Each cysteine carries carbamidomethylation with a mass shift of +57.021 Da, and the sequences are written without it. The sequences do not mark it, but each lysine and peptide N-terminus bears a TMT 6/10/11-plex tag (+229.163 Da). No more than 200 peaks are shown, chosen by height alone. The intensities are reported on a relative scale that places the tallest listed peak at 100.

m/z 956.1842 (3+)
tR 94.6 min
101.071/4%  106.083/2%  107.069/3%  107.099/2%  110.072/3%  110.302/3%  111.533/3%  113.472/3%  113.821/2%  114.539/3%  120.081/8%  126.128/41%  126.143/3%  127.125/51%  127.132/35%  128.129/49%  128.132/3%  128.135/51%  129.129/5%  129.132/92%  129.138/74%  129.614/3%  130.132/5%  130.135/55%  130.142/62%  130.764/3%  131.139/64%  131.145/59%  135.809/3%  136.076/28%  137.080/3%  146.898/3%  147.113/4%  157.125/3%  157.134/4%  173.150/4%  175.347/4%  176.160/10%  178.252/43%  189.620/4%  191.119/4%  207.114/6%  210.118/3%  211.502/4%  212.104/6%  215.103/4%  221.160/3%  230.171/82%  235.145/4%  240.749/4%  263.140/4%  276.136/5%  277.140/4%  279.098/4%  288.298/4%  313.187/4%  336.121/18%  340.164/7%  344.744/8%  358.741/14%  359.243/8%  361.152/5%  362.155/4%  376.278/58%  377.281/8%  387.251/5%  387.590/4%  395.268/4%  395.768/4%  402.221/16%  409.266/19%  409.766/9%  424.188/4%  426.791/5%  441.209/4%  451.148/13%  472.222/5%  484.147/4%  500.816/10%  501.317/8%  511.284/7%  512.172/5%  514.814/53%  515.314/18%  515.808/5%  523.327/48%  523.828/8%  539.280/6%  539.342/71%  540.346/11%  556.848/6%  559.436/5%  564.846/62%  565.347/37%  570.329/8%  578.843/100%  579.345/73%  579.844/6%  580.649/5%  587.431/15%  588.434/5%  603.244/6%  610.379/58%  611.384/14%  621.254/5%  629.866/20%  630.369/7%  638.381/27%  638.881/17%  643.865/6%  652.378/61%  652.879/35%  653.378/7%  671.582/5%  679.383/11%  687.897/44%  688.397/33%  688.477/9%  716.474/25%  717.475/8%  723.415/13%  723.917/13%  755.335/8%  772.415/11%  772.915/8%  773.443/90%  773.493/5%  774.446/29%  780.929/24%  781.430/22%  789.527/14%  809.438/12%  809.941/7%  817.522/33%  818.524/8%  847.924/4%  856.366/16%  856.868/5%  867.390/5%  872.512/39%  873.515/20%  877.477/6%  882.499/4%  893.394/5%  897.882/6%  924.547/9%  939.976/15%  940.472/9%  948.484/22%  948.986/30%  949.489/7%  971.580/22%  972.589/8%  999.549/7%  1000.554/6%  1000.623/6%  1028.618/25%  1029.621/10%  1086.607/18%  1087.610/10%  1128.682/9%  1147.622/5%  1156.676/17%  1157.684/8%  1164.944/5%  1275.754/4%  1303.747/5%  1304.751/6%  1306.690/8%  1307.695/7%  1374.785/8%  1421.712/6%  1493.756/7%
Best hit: KETPNQFAADGYDVVYAYK
Chance of being right: 99%
Other candidates: none
Modifications: only the fixed ones
Chemical formula: C124[13C]12H203N26[15N]3O38
Calculated monoisotopic mass: 2865.5157 Da
Precursor error: +5.2 ppm
Bond coverage: 17 of 18
Source protein: Extracellular ligand-binding receptor (Dhaf_4926, B8G0I4)
Position in protein: 314-332
Observed mass: 2865.531 Da
Termini: one end was not made by the enzyme
Residues the ladder does not order: P4-N5
What each peak is:
  376.278 y1
  539.342 y2
  610.379 y3
  773.443 y4
  872.512 y5
  971.580 y6
  1086.607 y7
  1306.690 y9
  1421.712 y10
  587.431 b1
  716.474 b2
  358.741 b2^2
  817.522 b3
  409.266 b3^2
  1028.618 b5
  514.814 b5^2
  1156.676 b6
  578.843 b6^2
  1303.747 b7
  652.378 b7^2
  1374.785 b8
  687.897 b8^2
  723.415 b9^2
  780.929 b10^2
  809.438 b11^2
  948.484 b13^2
  570.329 b6-NH3^2
  643.865 b7-NH3^2
  679.383 b8-NH3^2
  772.415 b10-NH3^2
  939.976 b13-NH3^2
  559.436 a1
  688.477 a2
  789.527 a3
  1000.623 a5
  1128.682 a6
  1275.754 a7
  212.104 internal PN
  215.103 internal DV
  235.145 internal VY-CO
  263.140 internal VY
  276.136 internal QF
  279.098 internal YD
  336.121 internal DGY
  340.164 internal PNQ
  441.209 internal TPNQ
  451.148 internal DGYD
  101.071 immonium Q
  120.081 immonium F
  136.076 immonium Y
  230.171 whole tag
  126.128 tag reporter
  127.125 tag reporter
  127.132 tag reporter
  128.129 tag reporter
  128.132 tag reporter
  128.135 tag reporter
  129.129 tag reporter
  129.132 tag reporter
  129.138 tag reporter
  130.132 tag reporter
  130.135 tag reporter
  130.142 tag reporter
  131.139 tag reporter
  131.145 tag reporter
  137.080 immonium Y isotope
  359.243 b2^2 isotope
  377.281 y1 isotope
  409.766 b3^2 isotope
  515.314 b5^2 isotope
  540.346 y2 isotope
  579.345 b6^2 isotope
  579.844 b6^2 2nd isotope
  588.434 b1 isotope
  611.384 y3 isotope
  652.879 b7^2 isotope
  653.378 b7^2 2nd isotope
  688.397 b8^2 isotope
  717.475 b2 isotope
  723.917 b9^2 isotope
  772.915 b10-NH3^2 isotope
  774.446 y4 isotope
  781.430 b10^2 isotope
  809.941 b11^2 isotope
  818.524 b3 isotope
  873.515 y5 isotope
  940.472 b13-NH3^2 isotope
  948.986 b13^2 isotope
  949.489 b13^2 2nd isotope
  972.589 y6 isotope
  1029.621 b5 isotope
  1087.610 y7 isotope
  1157.684 b6 isotope
  1304.751 b7 isotope
  1307.695 y9 isotope

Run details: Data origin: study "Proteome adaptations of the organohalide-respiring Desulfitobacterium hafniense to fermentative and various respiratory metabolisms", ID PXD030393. Sample source (organism): Desulfitobacterium hafniense DCB-2. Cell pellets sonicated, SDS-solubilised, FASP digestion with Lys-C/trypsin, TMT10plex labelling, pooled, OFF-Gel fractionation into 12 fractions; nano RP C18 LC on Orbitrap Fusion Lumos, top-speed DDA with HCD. Experimental condition: strain: DCB-2; material: cells; extract: OFF-Gel peptide fraction; fraction: 02. Digestion of the proteins employed trypsin. Instrument: Orbitrap Fusion Lumos; fragmentation: HCD.